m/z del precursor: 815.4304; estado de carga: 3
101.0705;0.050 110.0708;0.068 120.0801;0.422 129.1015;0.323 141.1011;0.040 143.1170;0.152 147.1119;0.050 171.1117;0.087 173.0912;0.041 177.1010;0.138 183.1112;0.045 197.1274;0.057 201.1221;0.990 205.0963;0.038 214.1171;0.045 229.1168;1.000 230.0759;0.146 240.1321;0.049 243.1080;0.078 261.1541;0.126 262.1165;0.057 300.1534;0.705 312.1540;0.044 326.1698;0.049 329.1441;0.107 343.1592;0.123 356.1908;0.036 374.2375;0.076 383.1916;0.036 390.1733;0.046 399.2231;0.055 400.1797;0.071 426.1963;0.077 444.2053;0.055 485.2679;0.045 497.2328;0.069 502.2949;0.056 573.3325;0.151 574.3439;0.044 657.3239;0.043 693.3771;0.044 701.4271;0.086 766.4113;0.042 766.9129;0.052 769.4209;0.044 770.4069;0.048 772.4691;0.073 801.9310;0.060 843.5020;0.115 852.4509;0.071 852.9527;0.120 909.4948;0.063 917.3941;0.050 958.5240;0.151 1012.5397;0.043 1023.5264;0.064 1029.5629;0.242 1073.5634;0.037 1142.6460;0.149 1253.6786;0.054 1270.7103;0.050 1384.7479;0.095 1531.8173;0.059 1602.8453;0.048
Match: DLAVNDLTAFNQLADAAKAQLNK
Chance of being right: 0.99
Mass error: -0.5 ppm
Matched intensity: 86%
Protein match: Large ribosomal subunit protein bL20 (rplT, P55873)
Location: 97-119
Protein's organism: Bacillus subtilis
Measured neutral mass: 2443.269 Da
Specificity: one end was not made by the enzyme
Residues the ladder does not order: D1-L2, N5-L7
Annotated peaks:
147.1119 y1
261.1541 y2
374.2375 y3
502.2949 y4
573.3325 y5
701.4271 y6
772.4691 y7
843.5020 y8
958.5240 y9
1029.5629 y10
1142.6460 y11
1270.7103 y12
1384.7479 y13
1531.8173 y14
766.4113 y14²⁺
1602.8453 y15
801.9310 y15²⁺
852.4509 y16²⁺
1023.5264 y19²⁺
229.1168 b2
300.1534 b3
399.2231 b4
129.1015 y1-H2O
485.2679 y4-NH3
1012.5397 y10-NH3
1253.6786 y12-NH3
201.1221 a2
143.1170 int AV-CO
171.1117 int AV
173.0912 int TA
214.1171 int VN
230.0759 int ND
243.1080 int NQ
262.1165 int FN
329.1441 int VND
343.1592 int NDL
356.1908 int NQL
390.1733 int FNQ
400.1797 int AVND
444.2053 int NDLT
101.0705 immonium Q
120.0801 immonium F
766.9129 y14²⁺ iso1
852.9527 y16²⁺ iso1

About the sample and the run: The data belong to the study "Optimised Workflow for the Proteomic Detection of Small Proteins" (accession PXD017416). The specimen is from Bacillus subtilis subsp. subtilis str. 168. Conditions of this sample: strain: 168 trp+; material: cells (intracellular proteins); extract: Lys-C digest; method: Q Exactive, HCD. Fragmentation method: HCD.